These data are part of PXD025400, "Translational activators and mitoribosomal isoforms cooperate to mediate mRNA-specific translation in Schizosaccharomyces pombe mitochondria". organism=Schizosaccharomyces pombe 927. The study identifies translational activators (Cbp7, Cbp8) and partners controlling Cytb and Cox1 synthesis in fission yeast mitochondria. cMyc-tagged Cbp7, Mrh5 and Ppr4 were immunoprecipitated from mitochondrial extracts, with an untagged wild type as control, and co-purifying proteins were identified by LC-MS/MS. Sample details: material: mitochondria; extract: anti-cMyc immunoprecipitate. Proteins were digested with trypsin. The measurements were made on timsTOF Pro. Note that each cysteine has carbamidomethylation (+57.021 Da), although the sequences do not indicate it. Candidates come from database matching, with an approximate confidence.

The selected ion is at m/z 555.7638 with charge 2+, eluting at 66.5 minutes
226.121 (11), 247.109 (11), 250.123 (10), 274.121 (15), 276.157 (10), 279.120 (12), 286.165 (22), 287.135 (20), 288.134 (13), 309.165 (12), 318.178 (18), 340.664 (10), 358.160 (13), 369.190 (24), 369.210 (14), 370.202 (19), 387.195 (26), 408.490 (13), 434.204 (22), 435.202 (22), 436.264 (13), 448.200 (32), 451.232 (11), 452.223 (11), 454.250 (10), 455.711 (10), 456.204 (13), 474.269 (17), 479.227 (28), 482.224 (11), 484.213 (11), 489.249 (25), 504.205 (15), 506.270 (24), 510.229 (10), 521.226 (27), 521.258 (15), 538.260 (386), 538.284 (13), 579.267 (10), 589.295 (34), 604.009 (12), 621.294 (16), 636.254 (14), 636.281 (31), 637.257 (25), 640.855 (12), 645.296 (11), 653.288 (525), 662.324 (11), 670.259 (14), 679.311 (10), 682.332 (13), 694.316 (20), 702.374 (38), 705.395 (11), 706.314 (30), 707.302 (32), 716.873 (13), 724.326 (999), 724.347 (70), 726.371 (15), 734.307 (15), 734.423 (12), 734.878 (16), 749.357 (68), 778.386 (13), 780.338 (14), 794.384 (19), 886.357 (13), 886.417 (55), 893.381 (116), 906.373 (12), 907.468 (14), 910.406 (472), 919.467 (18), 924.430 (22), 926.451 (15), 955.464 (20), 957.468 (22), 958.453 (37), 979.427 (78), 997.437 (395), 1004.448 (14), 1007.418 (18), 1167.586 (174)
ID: LSWADSFER [99%]
Mass error: -1.0 ppm
Explained intensity: 68%
Protein match: 2-oxoglutarate dehydrogenase, mitochondrial (kgd1, O74378)
Location: 251-259
Protein's organism: Schizosaccharomyces pombe
Neutral mass: 1109.513 Da
Matched peaks: 451.23 y3; 538.26 y4; 653.29 y5; 724.33 y6; 910.41 y7; 455.71 y7²⁺; 997.44 y8; 287.14 y2-NH3; 434.20 y3-NH3; 636.25 y5-NH3; 706.31 y6-H2O; 707.30 y6-NH3; 893.38 y7-NH3; 979.43 y8-H2O; 369.19 b3-H2O; 274.12 internal-SW